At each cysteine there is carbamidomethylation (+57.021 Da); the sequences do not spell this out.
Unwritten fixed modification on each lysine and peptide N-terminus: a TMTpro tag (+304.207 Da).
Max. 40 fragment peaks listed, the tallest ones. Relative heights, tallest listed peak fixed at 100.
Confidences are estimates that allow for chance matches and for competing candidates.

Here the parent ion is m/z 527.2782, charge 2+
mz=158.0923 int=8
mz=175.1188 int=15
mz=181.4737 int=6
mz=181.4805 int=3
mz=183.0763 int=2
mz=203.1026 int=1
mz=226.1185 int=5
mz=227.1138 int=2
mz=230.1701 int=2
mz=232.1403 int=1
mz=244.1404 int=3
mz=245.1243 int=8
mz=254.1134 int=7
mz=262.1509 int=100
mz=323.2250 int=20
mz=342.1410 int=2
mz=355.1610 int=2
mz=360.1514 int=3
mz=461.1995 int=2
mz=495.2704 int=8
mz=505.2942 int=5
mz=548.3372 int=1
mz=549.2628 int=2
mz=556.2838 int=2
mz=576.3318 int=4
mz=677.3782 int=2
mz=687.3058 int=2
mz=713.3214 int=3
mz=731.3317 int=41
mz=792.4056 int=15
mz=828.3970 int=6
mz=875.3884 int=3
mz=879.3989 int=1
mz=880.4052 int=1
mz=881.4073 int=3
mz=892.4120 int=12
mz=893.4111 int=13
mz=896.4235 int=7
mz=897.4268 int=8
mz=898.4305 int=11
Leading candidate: EAATDSR
How sure: confident
PTMs: only the fixed ones
Elemental formula: C36[13C]7H73N11[15N]2O17
Calculated mass: 1052.5423 Da
Precursor error: -0.4 ppm
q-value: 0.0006
Protein's organism: Mus musculus
Marked peaks: {"175.12": "y_1", "262.15": "y_2", "549.26": "y_5", "505.29": "b_2", "576.33": "b_3", "677.38": "b_4", "792.41": "b_5", "158.09": "y_1-NH3", "244.14": "y_2-H2O", "245.12": "y_2-NH3", "360.15": "y_3-NH3", "461.20": "y_4-NH3", "548.34": "a_3"}

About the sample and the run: The study covers Homo sapiens and Mus musculus. Recorded for this sample: run type: fraction series; material: hippocampus; tmt channels: wild type and Crbn knockout mice (4 each); fraction: 10. The digestion used trypsin. Mass spectrometer: Orbitrap Eclipse. Fragmentation method: HCD.